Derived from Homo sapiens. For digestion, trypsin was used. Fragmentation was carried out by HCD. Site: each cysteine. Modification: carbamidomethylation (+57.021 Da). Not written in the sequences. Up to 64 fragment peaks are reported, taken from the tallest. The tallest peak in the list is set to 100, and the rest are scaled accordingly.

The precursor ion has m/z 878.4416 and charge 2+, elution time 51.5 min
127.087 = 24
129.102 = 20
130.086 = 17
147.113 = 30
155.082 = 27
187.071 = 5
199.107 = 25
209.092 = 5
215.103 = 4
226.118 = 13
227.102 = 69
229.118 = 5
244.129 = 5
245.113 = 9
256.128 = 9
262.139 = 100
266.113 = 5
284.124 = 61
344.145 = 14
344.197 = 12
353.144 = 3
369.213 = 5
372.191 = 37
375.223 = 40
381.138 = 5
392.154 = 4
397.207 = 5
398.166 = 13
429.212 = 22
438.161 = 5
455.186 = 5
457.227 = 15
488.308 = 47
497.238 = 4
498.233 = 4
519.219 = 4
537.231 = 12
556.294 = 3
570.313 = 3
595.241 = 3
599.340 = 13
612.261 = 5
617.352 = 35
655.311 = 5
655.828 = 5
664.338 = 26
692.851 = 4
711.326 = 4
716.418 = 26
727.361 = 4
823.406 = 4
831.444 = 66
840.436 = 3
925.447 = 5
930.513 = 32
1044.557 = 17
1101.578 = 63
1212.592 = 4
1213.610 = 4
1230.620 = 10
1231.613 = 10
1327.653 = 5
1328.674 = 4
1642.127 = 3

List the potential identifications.
(pyro)-QFLGPEGNVDVELIDK, probability 0.99

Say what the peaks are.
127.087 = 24 [internal GP-CO]
129.102 = 20 [y1-H2O]
130.086 = 17 [y1-NH3]
147.113 = 30 [y1]
155.082 = 27 [internal GP]
187.071 = 5 [internal EG]
199.107 = 25 [internal PE-CO]
209.092 = 5 [internal PE-H2O]
215.103 = 4 [internal VD]
226.118 = 13 [n/a]
227.102 = 69 [internal PE]
229.118 = 5 [internal VE]
244.129 = 5 [y2-H2O]
245.113 = 9 [y2-NH3]
256.128 = 9 [n/a]
262.139 = 100 [y2]
266.113 = 5 [internal GPE-H2O]
284.124 = 61 [internal GPE]
344.145 = 14 [internal DVE]
344.197 = 12 [a3]
353.144 = 3 [n/a]
369.213 = 5 [n/a]
372.191 = 37 [b3]
375.223 = 40 [y3]
381.138 = 5 [n/a]
392.154 = 4 [n/a]
397.207 = 5 [internal LGPE]
398.166 = 13 [internal PEGN]
429.212 = 22 [b4]
438.161 = 5 [n/a]
455.186 = 5 [n/a]
457.227 = 15 [internal DVEL]
488.308 = 47 [y4]
497.238 = 4 [internal PEGNV]
498.233 = 4 [n/a]
519.219 = 4 [n/a]
537.231 = 12 [n/a]
556.294 = 3 [n/a]
570.313 = 3 [n/a]
595.241 = 3 [n/a]
599.340 = 13 [y5-H2O]
612.261 = 5 [internal PEGNVD]
617.352 = 35 [y5]
655.311 = 5 [b6]
655.828 = 5 [y12-NH3++]
664.338 = 26 [y12++]
692.851 = 4 [y13++]
711.326 = 4 [n/a]
716.418 = 26 [y6]
727.361 = 4 [n/a]
823.406 = 4 [n/a]
831.444 = 66 [y7]
840.436 = 3 [n/a]
925.447 = 5 [b9]
930.513 = 32 [y8]
1044.557 = 17 [y9]
1101.578 = 63 [y10]
1212.592 = 4 [n/a]
1213.610 = 4 [n/a]
1230.620 = 10 [y11]
1231.613 = 10 [y11 M+1]
1327.653 = 5 [n/a]
1328.674 = 4 [n/a]
1642.127 = 3 [n/a]

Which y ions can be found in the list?
y1, y2, y3, y4, y5, y6, y7, y8, y9, y10, y11, y12 and y13.